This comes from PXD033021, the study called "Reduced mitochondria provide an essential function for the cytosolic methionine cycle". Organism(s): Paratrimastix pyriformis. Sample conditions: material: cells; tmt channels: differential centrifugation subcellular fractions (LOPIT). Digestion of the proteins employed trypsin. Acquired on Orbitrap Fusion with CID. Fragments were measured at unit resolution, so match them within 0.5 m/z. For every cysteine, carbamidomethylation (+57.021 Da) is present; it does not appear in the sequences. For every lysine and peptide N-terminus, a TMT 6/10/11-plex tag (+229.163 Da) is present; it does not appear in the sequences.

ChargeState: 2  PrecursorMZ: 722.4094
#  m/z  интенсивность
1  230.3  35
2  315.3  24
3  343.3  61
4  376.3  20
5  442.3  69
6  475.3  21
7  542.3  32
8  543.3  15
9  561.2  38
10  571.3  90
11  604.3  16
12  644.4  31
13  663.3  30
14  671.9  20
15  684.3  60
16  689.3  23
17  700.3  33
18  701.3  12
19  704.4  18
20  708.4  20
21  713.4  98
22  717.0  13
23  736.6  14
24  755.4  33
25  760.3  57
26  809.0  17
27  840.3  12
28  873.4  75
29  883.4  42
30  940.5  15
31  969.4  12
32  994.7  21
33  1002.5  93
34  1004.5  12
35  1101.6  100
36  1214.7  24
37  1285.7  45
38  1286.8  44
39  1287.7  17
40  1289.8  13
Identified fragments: [(561.2, "y7+"), (689.3, "y8+ +Q"), (760.3, "y9+ +A"), (873.4, "y10+ +L"), (1002.5, "y11+ +E"), (1101.6, "y12+ +V"), (343.3, "b1+ +L"), (442.3, "b2+ +V"), (571.3, "b3+ +E"), (684.3, "b4+ +L"), (755.4, "b5+ +A"), (883.4, "b6+ +Q"), (940.5, "b7+ +G"), (315.3, "a1+"), (713.4, "p-H2O++")]
Top hit: LVELAQGGTGGGR (confidence 99%)
Modified residues: only the fixed ones; Calculated monoisotopic mass: 1442.8044 Da; Mass error: -0.1 ppm; Matched intensity: 61%; Cleavages seen: 7 of 12; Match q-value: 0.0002; From protein: Multidrug resistance-associated protein (PAPYR_10096, A0ABQ8UDV7); Neutral mass: 1442.804 Da